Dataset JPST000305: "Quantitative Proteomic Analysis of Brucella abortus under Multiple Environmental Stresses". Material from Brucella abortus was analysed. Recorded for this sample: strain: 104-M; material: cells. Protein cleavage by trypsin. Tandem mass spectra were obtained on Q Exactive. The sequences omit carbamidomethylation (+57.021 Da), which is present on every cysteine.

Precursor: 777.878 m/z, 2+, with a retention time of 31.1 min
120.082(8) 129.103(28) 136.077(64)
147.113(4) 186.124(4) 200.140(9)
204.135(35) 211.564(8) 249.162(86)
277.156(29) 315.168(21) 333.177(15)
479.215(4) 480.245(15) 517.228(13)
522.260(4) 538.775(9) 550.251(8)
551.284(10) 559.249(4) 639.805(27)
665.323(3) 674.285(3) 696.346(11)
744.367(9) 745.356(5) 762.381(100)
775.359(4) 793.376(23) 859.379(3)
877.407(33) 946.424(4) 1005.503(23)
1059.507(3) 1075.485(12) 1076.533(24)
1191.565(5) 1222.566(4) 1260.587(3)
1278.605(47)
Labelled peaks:
147.113	y1 +K
204.135	y2 +G
333.177	y3 +E
480.245	y4 +F
551.284	y5 +A
665.323	y6 +N
762.381	y7 +P
877.407	y8 +D
1005.503	y9 +K
1076.533	y10 +A
538.775	y10++
1191.565	y11 +D
1278.605	y12 +S
639.805	y12++
696.346	y13++ +L
277.156	b2 +YL
479.215	b4 +SD
550.251	b5 +A
793.376	b7 +KD
129.103	y1-H2O
186.124	y2-H2O
315.168	y3-H2O
744.367	y7-H2O
745.356	y7-NH3
1059.507	y10-NH3
1260.587	y12-H2O
775.359	b7-H2O
249.162	a2
522.260	a5
200.140	int(AK)
559.249	int(PNAFE)
120.082	imm(F)
136.077	imm(Y)
Likeliest peptide: YLSDAKDPNAFEGK (confidence 0.99)
Theoretical neutral mass: 1553.7362 Da
Share of listed intensity explained: 93%
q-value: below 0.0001
Source protein: Dehydratase, IlvD/Edd family (BruAb2_0293, Q579F7)
Taxon: Brucella abortus
Residues whose order the peaks leave open: none